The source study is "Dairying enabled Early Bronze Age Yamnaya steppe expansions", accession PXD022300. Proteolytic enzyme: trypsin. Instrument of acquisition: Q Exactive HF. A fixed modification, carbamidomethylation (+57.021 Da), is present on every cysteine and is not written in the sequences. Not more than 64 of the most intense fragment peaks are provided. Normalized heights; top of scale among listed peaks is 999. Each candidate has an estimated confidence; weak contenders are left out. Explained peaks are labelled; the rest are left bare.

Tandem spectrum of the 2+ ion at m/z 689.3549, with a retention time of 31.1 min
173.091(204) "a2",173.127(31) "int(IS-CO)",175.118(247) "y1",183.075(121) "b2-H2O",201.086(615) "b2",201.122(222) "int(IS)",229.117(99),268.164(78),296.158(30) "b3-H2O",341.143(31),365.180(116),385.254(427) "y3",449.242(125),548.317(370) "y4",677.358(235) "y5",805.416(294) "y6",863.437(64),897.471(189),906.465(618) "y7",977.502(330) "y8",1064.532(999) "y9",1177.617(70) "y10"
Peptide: EAISATQEYPIR, probability 0.99
Precursor error: +1.2 ppm | Intensity explained: 87% | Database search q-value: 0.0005 | Precursor neutral mass: 1376.695 Da | Order not fixed by the main ion series: E1-A2, P10-I11